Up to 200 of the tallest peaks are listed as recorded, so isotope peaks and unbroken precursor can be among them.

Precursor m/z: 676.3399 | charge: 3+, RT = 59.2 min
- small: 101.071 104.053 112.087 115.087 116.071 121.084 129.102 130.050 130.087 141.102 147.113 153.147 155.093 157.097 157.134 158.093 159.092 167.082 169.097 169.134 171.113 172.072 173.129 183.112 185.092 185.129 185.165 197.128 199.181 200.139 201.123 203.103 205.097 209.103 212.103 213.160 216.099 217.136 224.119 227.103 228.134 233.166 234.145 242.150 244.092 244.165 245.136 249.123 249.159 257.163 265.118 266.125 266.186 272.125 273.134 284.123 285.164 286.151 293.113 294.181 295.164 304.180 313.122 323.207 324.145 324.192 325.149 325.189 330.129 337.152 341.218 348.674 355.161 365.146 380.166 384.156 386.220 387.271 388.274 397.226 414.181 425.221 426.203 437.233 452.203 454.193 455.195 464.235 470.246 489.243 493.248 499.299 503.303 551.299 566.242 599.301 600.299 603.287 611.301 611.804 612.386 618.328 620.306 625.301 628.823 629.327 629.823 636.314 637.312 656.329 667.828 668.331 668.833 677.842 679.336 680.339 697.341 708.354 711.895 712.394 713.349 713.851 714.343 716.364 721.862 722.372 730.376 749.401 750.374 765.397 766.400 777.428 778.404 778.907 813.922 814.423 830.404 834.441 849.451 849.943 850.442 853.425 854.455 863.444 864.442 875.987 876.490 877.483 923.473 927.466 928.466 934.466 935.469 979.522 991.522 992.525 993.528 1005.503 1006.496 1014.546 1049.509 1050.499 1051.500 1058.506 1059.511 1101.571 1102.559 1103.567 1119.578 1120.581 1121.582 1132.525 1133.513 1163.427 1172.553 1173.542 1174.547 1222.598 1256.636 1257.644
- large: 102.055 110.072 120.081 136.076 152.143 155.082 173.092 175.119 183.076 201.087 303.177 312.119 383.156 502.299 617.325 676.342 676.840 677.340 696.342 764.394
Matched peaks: parent^3+ at 676.342 | imm F at 120.081 | y1 at 175.119 | a1 at 102.055 | y4 at 502.299 | b3-H2O at 312.119 | imm H at 110.072 | y5 at 617.325 | y6 at 764.394 | a2 at 173.092 | b2 at 201.087 | b4-H2O at 383.156 | b2-H2O at 183.076 | imm W at 159.092 | y3 at 387.271 | y8 at 991.522 | y10^2+ at 628.823 | int WH at 324.145 | y9 at 1119.578 | y6 isotope at 765.397 | int NL at 228.134 | y10^2+ isotope at 629.327 | y4 isotope at 503.303 | y9-NH3 at 1102.559 | y5 isotope at 618.328 | y9 isotope at 1120.581 | y8 isotope at 992.525 | int AL-CO at 157.134 | int NL-CO at 200.139 | b5-H2O at 454.193 | imm Q at 101.071 | y10 isotope at 1257.644 | int HQ at 266.125 | int AEA at 272.125 | y10 at 1256.636 | y7 at 877.483 | int AL at 185.129 | y9-NH3 isotope at 1103.567 | b4-H2O isotope at 384.156 | b3-H2O isotope at 313.122 | y13^2+ isotope at 814.423 | y10^2+ 2nd isotope at 629.823 | y13^2+ at 813.922 | y11-NH3^2+ at 713.349 | y11-NH3^2+ isotope at 713.851 | y12^2+ isotope at 778.907 | y3 isotope at 388.274 | b10-H2O at 1132.525 | int WHQ at 452.203 | y6 2nd isotope at 766.400 | b3 at 330.129 | y2-NH3 at 257.163 | y8 2nd isotope at 993.528 | imm F isotope at 121.084 | y1-NH3 at 158.093 | y11^2+ at 721.862 | int HQNL at 493.248 | y9 2nd isotope at 1121.582 | y10-NH3^2+ at 620.306 | int LV-CO at 185.165 | imm R-NH3 at 112.087 | int HQN at 380.166 | int LV at 213.160 | y5-NH3 at 600.299 | int WH isotope at 325.149 | y12^2+ at 778.404 | y9-H2O at 1101.571 | b5-H2O isotope at 455.195
Assignment: EAEAALWHQNLFN(+0.98)DLVR
Estimated probability: 99%
PTMs: deamidation on N13; Calculated monoisotopic mass: 2025.9908 Da; Matched intensity: 46%; From protein: Pyruvate kinase (Pyk, O62619); Location: 387-403; Organism: Drosophila melanogaster; Observed mass: 2025.998 Da; Residues whose order the peaks leave open: E1-A2, L15-V16

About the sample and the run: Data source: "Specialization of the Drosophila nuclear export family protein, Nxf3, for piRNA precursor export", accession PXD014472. Sample species: Drosophila melanogaster. The study asks how piRNA precursors from dual-strand clusters in Drosophila ovaries are exported from the nucleus, and identifies Bootlegger and Nxf3 as required factors. Nxf3 was immunoprecipitated from wild-type ovaries and its co-purifying proteins were identified by mass spectrometry. Recorded for this sample: strain: w1118; material: ovary; genotype: wild type (control); time: 3-5 days old; treatment: Nxf3 immunoprecipitation; extract: anti-Nxf3 immunoprecipitate, on-bead trypsin digest. Protein cleavage by trypsin. Mass spectrometer Q Exactive HF, fragmentation HCD.